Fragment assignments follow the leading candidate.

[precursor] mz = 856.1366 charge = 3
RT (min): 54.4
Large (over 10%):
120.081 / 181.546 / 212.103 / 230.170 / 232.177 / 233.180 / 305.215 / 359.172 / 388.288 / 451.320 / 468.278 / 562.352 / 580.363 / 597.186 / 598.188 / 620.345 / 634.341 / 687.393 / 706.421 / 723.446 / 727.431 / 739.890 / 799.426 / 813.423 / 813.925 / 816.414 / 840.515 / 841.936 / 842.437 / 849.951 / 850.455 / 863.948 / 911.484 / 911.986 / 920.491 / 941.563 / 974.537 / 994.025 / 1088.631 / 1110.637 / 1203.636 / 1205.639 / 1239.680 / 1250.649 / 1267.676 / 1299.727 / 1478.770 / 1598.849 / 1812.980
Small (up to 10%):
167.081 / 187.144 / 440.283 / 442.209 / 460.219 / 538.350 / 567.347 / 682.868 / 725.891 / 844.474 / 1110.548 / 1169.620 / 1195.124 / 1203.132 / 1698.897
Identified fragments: 451.320: y1 +K[TMTpro], 580.363: y2 +E, 727.431: y3 +F, 840.515: y4 +L, 941.563: y5 +T, 1088.631: y6 +F, 1299.727: y8 +PN, 468.278: b1 +[TMTpro]-Y, 567.347: b2 +V, 723.446: b3 +R, 1267.676: b9, 634.341: b9(2+), 682.868: b10(2+) +P, 1478.770: b11 +N, 739.890: b11(2+), 813.423: b12(2+) +F, 863.948: b13(2+) +T, 920.491: b14(2+) +L, 994.025: b15(2+) +F, 562.352: y2-H2O, 706.421: b3-NH3, 974.537: b7-NH3, 1250.649: b9-NH3, 911.484: b14-H2O(2+), 440.283: a1, 1239.680: a9, 850.455: p-NH3(3+), 212.103: internal PN, 359.172: internal PNF, 460.219: internal PNFT, 120.081: immonium F, 305.215: tag ion, 813.925: b12(2+)+i, 911.986: b14-H2O(2+)+i
Candidates:
1) [TMTpro]-YVRPGGGFEPNFTLFEK[TMTpro] (99%)
Elemental formula: C109[13C]14H182N24[15N]4O31; Calculated monoisotopic mass: 2565.3877 Da; Taxon: Mus musculus; Neutral mass: 2565.388 Da; Order taken from the database: P4-E9

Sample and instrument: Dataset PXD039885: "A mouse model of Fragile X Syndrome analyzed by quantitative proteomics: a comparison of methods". The material is from Mus musculus. Cryopulverized cerebellum lysed by sonication, DTT/CAA, SP3 cleanup and on-bead Trypsin/LysC digestion; TMTpro labeling and high pH reverse phase fractionation; EASY-nLC 1200, 50 cm EASY-Spray column, Orbitrap Eclipse with MS2, SPS-MS3 or RTS-MS3 acquisition. The sample: material: cerebellum; tmt mix: wild type and Fmr1 knockout. Enzyme: trypsin. MS instrument: Orbitrap Eclipse | fragmentation: HCD.